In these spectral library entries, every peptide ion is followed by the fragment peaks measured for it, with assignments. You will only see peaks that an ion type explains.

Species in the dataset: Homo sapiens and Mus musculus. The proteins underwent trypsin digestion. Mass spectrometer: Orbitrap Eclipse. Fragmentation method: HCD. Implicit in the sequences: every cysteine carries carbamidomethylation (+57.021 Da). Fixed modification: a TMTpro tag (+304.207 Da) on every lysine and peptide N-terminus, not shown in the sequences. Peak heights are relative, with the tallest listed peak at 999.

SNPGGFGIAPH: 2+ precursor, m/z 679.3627
<pre>
120.0807 184 immonium F
156.0767 999 y1
235.1189 713 y2-H2O
253.1295 516 y2
305.2146 166 tag ion
324.1671 67 y3
392.2469 120 b1
478.2947 61 a2
506.2896 364 b2
717.3848 180 b5
864.4518 68 b6
921.4744 167 b7
</pre>
Probability: 0.99

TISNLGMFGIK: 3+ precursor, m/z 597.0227
<pre>
120.0806 382 immonium F
205.0971 37 int FG
305.2144 147 tag ion
406.2622 290 b1
451.3201 900 y1
491.3515 36 a2
501.3357 46 b2-H2O
519.3463 263 b2
564.4041 236 y2
588.3679 142 b3-H2O
606.3784 172 b3
621.4257 477 y3
692.4263 78 a4
702.4106 119 b4-H2O
720.4210 999 b4
768.4936 146 y4
805.5105 53 a5
833.5054 149 b5
873.5019 44 b6-NH3
890.5259 623 b6
993.5722 45 a7
1021.5662 103 b7
</pre>
Probability: 0.99

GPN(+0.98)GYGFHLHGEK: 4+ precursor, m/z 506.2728
<pre>
120.0808 78 immonium F
136.0757 464 immonium Y
213.0871 57 int PN(+0.98)
223.1555 64 int HL-CO
251.1505 91 int HL
285.1349 53 int FH
305.2148 343 tag ion
334.2415 81 a1
342.1565 207 int GFH
362.2364 999 b1
387.7256 95 y4++
451.3206 173 y1
455.2407 55 int GFHL
512.7970 51 y6++
574.3163 101 b3
580.3634 67 y2
603.3432 100 a4
614.8423 52 y8++
631.3380 277 b4
637.3849 307 y3
724.8848 37 y10++
774.4435 260 y4
851.4233 34 b6
887.5276 65 y5
</pre>
Probability: 0.95

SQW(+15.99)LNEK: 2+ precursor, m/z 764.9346
<pre>
305.2145 813 tag ion
364.2516 179 a1
392.2467 999 b1
451.3203 888 y1
492.3107 343 a2
502.2944 207 b2-H2O
520.3053 920 b2
580.3630 468 y2
694.4048 768 y3
722.3793 845 b3
807.4826 362 y4
835.4641 350 b4
949.5066 378 b5
991.5525 676 y5-H2O
1009.5627 173 y5
1078.5490 177 b6
</pre>
Probability: 0.90

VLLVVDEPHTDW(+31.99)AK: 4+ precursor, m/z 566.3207
<pre>
207.1241 95 int PH-CO
215.1027 50 int VD
235.1190 339 int PH
239.1140 36 int HT
245.0769 40 int DE
305.2147 141 tag ion
336.1670 32 int PHT
354.1412 39 int HTD
376.2883 171 a1
404.2833 712 b1
451.1941 114 int PHTD
451.3204 257 y1
479.1890 26 int DEPH
489.3724 51 a2
517.3674 999 b2
522.3575 140 y2
538.2785 61 y6-H2O++
547.2840 86 y6++
586.8049 70 y7-H2O++
595.8105 144 y7++
602.4566 69 a3
630.4516 780 b3
717.8449 38 y9++
722.4162 37 y3-H2O
723.4023 36 y3-NH3
729.5198 205 b4
740.4265 72 y3
855.4532 97 y4
938.4910 31 y5-H2O
956.5007 179 y5
1093.5602 35 y6
</pre>
Probability: 0.90

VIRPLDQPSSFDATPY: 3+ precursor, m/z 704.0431
<pre>
120.0807 93 immonium F
182.0811 33 y1
263.1027 35 int FD
279.1341 999 y2
305.2147 61 tag ion
404.2832 68 b1
499.8198 362 b6++
534.2199 44 int PSSFD
563.8492 155 b7++
612.3754 37 b8++
655.8918 96 b9++
656.4419 74 b3-NH3
690.4022 93 b10-H2O++
699.4076 122 b10++
772.9418 38 b11++
830.4552 636 b12++
865.9731 65 b13++
981.6058 40 b6-NH3
998.6318 180 b6
1109.6630 35 b7-NH3
1126.6899 54 b7
</pre>
Probability: 0.99